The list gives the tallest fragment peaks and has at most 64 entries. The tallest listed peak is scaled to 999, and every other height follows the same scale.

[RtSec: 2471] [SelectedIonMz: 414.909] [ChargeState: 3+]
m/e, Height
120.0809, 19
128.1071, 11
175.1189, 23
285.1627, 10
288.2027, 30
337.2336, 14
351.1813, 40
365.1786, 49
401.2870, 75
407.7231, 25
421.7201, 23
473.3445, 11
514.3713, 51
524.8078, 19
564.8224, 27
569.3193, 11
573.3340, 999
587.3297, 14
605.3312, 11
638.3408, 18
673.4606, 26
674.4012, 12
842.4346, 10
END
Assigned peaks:
m/z 175.1189: y1 +R
m/z 288.2027: y2 +L
m/z 401.2870: y3 +L
m/z 514.3713: y4 +L
m/z 674.4012: y5 +C(cam)
m/z 524.8078: y8++ +RAF
m/z 573.3340: y9++ +P
m/z 569.3193: b5
m/z 285.1627: b5++
m/z 365.1786: b6++ +C(cam)
m/z 842.4346: b7 +L
m/z 421.7201: b7++
m/z 564.8224: y9-NH3++
m/z 120.0809: F immonium
Putative peptide: PPRAFC(cam)LLLR (confidence 0.99)
Elemental formula: C57H95N17O12S
Backbone bonds with an ion: 7 of 9
Precursor neutral mass: 1241.705 Da

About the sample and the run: The sample: run type: standard. Fragmentation method: HCD. Origin: chemical peptide synthesis.